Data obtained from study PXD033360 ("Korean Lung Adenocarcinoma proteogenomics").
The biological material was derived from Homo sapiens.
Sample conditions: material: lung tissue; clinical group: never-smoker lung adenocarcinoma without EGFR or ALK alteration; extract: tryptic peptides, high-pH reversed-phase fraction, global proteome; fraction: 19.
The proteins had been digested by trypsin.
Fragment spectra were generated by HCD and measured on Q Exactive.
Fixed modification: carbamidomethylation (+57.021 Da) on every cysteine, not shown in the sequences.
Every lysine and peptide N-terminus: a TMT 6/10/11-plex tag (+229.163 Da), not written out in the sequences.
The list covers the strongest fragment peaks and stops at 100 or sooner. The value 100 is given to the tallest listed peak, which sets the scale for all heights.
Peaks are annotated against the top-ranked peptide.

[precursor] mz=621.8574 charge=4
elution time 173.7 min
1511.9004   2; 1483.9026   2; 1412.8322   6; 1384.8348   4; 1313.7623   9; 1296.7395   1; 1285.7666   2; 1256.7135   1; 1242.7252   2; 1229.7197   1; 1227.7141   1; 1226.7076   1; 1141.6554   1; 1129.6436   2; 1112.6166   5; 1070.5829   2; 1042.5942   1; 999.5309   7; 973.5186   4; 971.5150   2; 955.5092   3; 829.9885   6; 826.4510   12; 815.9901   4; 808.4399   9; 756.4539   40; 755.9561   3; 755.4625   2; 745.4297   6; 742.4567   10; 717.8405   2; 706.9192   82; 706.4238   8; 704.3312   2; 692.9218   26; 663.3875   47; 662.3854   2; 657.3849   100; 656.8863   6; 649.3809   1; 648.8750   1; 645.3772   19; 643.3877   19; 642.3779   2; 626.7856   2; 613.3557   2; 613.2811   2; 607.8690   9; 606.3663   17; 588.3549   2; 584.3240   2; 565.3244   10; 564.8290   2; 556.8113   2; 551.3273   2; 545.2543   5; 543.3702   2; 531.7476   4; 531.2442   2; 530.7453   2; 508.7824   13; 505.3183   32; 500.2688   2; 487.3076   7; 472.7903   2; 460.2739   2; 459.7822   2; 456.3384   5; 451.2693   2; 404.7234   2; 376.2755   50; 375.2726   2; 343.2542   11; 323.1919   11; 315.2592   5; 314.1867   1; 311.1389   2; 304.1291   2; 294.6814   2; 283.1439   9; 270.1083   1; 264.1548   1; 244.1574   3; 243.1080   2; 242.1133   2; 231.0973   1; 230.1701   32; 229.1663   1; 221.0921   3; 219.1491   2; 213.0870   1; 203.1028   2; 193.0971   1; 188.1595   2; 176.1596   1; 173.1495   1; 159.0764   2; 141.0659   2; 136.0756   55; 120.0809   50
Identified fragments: 376.2755 = y1 | 505.3183 = y2 | 606.3663 = y3 | 663.3875 = y4 | 826.4510 = y5 | 973.5186 = y6 | 343.2542 = b1 | 456.3384 = b2 | 543.3702 = b3 | 745.4297 = b5 | 451.2693 = b6++ | 508.7824 = b7++ | 1129.6436 = b8 | 565.3244 = b8++ | 1242.7252 = b9 | 1313.7623 = b10 | 657.3849 = b10++ | 1412.8322 = b11 | 706.9192 = b11++ | 1511.9004 = b12 | 756.4539 = b12++ | 829.9885 = b13++ | 487.3076 = y2-H2O | 244.1574 = y2-H2O++ | 588.3549 = y3-H2O | 294.6814 = y3-H2O++ | 645.3772 = y4-H2O | 323.1919 = y4-H2O++ | 808.4399 = y5-H2O | 404.7234 = y5-H2O++ | 955.5092 = y6-H2O | 999.5309 = b7-NH3 | 500.2688 = b7-NH3++ | 1112.6166 = b8-NH3 | 556.8113 = b8-NH3++ | 613.3557 = b9-NH3++ | 1296.7395 = b10-NH3 | 648.8750 = b10-NH3++ | 315.2592 = a1 | 1285.7666 = a10 | 1384.8348 = a11 | 1483.9026 = a12 | 141.0659 = int. GT-H2O | 159.0764 = int. GT | 193.0971 = int. YG-CO | 203.1028 = int. TE-CO | 213.0870 = int. TE-H2O | 221.0921 = int. YG | 231.0973 = int. TE | 283.1439 = int. FY-CO | 311.1389 = int. FY | 120.0809 = Imm-F | 136.0756 = Imm-Y | 230.1701 = whole tag | 649.3809 = b10-NH3++ M+1
Leading candidate: IISSDRDLLAVVFYGTEK
Probability: 99%
Modifications: only the fixed ones
Calculated mass: 2483.4041 Da
Error: -1.5 ppm
Share of listed intensity explained: 82%
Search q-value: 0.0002
Protein: X-ray repair cross-complementing protein 6 (XRCC6, P12956)
Species: Homo sapiens
Neutral mass: 2483.400 Da
Residues whose order the peaks leave open: S4-D5